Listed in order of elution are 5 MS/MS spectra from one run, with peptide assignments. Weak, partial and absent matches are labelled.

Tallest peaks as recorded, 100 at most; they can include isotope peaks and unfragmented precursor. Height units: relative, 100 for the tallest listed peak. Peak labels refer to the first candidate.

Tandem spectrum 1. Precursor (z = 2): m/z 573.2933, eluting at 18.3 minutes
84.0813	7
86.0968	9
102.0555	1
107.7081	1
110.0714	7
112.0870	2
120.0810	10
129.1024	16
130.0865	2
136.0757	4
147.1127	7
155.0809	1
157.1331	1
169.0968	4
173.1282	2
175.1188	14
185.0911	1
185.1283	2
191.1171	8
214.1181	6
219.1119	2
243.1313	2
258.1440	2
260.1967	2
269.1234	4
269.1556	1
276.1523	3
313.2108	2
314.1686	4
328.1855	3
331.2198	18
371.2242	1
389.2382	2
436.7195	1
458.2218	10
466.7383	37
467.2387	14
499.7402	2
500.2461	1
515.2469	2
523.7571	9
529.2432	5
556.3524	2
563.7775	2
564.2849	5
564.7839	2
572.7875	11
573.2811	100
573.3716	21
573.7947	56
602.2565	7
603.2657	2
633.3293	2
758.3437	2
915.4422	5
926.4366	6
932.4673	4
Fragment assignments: nothing assigned
Candidate: not identified

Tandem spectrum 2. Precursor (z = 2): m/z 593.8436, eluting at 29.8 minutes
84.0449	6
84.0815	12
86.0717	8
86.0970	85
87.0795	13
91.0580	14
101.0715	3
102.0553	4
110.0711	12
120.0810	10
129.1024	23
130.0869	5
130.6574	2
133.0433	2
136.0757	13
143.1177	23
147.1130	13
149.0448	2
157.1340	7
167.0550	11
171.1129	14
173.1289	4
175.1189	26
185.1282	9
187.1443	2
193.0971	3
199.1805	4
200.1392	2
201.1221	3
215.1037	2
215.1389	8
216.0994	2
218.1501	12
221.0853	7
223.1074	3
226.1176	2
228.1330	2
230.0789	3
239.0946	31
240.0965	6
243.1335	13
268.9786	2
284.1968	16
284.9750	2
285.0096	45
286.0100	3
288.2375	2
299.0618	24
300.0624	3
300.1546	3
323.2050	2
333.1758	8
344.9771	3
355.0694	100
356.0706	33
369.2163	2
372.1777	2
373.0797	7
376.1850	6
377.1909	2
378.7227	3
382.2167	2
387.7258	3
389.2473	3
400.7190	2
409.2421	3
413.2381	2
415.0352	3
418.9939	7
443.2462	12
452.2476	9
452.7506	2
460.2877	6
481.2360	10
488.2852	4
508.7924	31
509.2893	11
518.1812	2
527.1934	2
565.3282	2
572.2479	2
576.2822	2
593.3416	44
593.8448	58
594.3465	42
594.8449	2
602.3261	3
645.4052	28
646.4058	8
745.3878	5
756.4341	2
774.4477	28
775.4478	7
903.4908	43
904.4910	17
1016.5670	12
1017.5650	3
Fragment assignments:
| m/z | ion |
|---|---|
| 175.1189 | y1 |
| 389.2473 | y3 |
| 460.2877 | y4 |
| 645.4052 | y6 |
| 323.2050 | y6²⁺ |
| 774.4477 | y7 |
| 387.7258 | y7²⁺ |
| 903.4908 | y8 |
| 452.2476 | y8²⁺ |
| 1016.5670 | y9 |
| 508.7924 | y9²⁺ |
| 565.3282 | y10²⁺ |
| 171.1129 | b2 |
| 284.1968 | b3 |
| 413.2381 | b4 |
| 756.4341 | y7-H2O |
| 378.7227 | y7-H2O²⁺ |
| 443.2462 | y8-H2O²⁺ |
| 143.1177 | a2 |
| 593.8448 | prec²⁺ |
| 187.1443 | internal TL-CO |
| 200.1392 | internal KA |
| 215.1389 | internal TL |
| 243.1335 | internal IE |
| 372.1777 | internal IEE |
| 84.0449 | imm E-H2O |
| 84.0815 | imm K-NH3 |
| 86.0970 | imm L/I |
| 102.0553 | imm E |
| 452.7506 | y8²⁺ isotope |
| 509.2893 | y9²⁺ isotope |
| 594.3465 | prec²⁺ isotope |
| 594.8449 | prec²⁺ 2nd isotope |
| 646.4058 | y6 isotope |
| 775.4478 | y7 isotope |
| 904.4910 | y8 isotope |
| 1017.5650 | y9 isotope |
Candidate: GIIEEGKATLR (confident, 98%)
PTMs: none
Formula: C51H91N15O17
Order taken from the database: G6-K7, T9-L10

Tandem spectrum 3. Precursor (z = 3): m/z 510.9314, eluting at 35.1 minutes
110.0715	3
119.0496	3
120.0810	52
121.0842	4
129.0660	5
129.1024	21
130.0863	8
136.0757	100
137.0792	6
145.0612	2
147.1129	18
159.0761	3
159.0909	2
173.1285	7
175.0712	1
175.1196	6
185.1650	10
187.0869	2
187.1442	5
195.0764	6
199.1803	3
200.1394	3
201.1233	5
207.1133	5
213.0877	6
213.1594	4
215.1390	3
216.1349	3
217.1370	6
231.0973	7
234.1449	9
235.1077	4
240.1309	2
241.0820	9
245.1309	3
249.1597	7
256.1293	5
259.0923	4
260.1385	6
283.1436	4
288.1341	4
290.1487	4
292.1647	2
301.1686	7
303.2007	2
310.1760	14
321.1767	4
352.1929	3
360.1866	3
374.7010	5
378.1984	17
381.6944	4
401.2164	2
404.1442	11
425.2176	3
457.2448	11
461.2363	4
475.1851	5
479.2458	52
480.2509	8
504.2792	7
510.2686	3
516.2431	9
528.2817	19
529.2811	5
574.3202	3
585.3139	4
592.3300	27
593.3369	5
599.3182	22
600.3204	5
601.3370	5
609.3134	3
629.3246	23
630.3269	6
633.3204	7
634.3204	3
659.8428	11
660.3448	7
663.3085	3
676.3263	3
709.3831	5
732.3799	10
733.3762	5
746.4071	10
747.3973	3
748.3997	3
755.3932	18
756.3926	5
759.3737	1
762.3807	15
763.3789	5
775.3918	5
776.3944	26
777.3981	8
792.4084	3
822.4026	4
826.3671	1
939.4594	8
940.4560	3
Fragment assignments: nothing assigned
Candidate: no reliable match

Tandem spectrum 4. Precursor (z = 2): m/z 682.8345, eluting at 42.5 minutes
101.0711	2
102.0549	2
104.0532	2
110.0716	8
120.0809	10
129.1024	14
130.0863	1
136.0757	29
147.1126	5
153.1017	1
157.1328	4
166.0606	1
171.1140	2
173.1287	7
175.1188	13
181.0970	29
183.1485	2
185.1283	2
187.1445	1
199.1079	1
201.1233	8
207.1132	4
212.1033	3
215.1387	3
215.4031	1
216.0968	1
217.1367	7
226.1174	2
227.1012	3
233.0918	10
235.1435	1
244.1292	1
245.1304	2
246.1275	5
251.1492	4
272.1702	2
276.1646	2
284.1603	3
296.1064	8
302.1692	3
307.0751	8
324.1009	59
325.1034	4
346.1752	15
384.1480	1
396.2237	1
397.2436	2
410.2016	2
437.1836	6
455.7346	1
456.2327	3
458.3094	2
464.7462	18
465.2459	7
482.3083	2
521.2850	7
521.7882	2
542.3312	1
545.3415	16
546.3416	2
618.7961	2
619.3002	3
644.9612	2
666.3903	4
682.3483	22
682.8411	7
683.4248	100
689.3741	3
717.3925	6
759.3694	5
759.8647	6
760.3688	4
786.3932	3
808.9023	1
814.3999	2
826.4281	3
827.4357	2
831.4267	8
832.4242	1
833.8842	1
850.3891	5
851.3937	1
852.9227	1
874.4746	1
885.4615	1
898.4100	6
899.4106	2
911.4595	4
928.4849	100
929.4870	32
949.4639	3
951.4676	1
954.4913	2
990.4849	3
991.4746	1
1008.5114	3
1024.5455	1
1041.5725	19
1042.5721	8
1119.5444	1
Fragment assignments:
| m/z | ion |
|---|---|
| 175.1188 | y1 |
| 458.3094 | y4 |
| 545.3415 | y5 |
| 717.3925 | y7 |
| 831.4267 | y8 |
| 928.4849 | y9 |
| 464.7462 | y9²⁺ |
| 1041.5725 | y10 |
| 521.2850 | y10²⁺ |
| 324.1009 | b2 |
| 437.1836 | b3 |
| 814.3999 | y8-NH3 |
| 911.4595 | y9-NH3 |
| 455.7346 | y9-H2O²⁺ |
| 456.2327 | y9-NH3²⁺ |
| 1024.5455 | y10-NH3 |
| 296.1064 | a2 |
| 171.1140 | internal GI |
| 212.1033 | internal PN |
| 136.0757 | imm Y |
| 325.1034 | b2 isotope |
| 465.2459 | y9²⁺ isotope |
| 521.7882 | y10²⁺ isotope |
| 546.3416 | y5 isotope |
| 832.4242 | y8 isotope |
| 929.4870 | y9 isotope |
| 1042.5721 | y10 isotope |
Candidate: YC[+57.0215]LPNGDSGIIR (confident, 98%)
PTMs: carbamidomethylation on C2
Formula: C58H93N17O19S
Order taken from the database: Y1-C2, G6-D7, G9-I11

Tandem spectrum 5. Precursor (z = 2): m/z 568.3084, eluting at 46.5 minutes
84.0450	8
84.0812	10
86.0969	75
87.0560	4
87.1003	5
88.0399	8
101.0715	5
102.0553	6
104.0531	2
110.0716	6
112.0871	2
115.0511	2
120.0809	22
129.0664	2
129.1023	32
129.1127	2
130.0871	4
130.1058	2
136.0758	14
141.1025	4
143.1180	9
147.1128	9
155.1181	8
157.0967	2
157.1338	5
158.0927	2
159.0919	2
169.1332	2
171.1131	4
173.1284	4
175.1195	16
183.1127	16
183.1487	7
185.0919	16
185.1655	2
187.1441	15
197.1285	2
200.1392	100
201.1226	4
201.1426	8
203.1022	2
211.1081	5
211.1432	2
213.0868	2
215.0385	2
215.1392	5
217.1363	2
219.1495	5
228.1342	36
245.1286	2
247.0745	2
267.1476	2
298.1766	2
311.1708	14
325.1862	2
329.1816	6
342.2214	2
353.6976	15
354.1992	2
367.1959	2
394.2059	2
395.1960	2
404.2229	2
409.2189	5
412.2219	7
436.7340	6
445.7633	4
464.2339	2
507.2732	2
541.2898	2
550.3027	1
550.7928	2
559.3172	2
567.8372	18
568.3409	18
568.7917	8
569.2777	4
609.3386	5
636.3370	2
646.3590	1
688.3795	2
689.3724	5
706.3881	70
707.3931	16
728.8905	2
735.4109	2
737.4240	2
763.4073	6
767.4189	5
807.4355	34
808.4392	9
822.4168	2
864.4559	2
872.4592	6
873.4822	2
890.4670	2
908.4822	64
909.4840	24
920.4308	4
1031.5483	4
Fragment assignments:
| m/z | ion |
|---|---|
| 175.1195 | y1 |
| 409.2189 | y3 |
| 609.3386 | y5 |
| 706.3881 | y6 |
| 353.6976 | y6²⁺ |
| 807.4355 | y7 |
| 404.2229 | y7²⁺ |
| 908.4822 | y8 |
| 228.1342 | b2 |
| 329.1816 | b3 |
| 158.0927 | y1-NH3 |
| 688.3795 | y6-H2O |
| 890.4670 | y8-H2O |
| 211.1081 | b2-NH3 |
| 311.1708 | b3-H2O |
| 412.2219 | b4-H2O |
| 87.0560 | a1 |
| 200.1392 | a2 |
| 157.0967 | internal PS-CO |
| 173.1284 | internal SI-CO |
| 183.1127 | internal SI-H2O |
| 185.0919 | internal PS |
| 187.1441 | internal IT-CO |
| 197.1285 | internal IT-H2O |
| 201.1226 | internal SI |
| 203.1022 | internal TT |
| 215.1392 | internal IT |
| 298.1766 | internal PSI |
| 86.0969 | imm L/I |
| 112.0871 | imm R-NH3 |
| 120.0809 | imm F |
| 129.1127 | imm R |
| 87.1003 | imm L/I isotope |
| 201.1426 | a2 isotope |
| 354.1992 | y6²⁺ isotope |
| 707.3931 | y6 isotope |
| 808.4392 | y7 isotope |
| 909.4840 | y8 isotope |
Candidate: NITTPSIFSR (tentative, 45%); NLTTPSIFSR (tentative, 45%)
Mass alone cannot separate the I and L versions.

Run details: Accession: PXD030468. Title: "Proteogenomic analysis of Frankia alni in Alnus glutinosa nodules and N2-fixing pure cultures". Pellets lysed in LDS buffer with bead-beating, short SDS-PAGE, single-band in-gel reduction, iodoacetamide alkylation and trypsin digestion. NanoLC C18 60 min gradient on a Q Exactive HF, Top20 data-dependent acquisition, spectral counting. Recorded for this sample: organism: Frankia alni; strain: ACN14a. The enzyme used for digestion was trypsin. MS instrument: Q Exactive HF.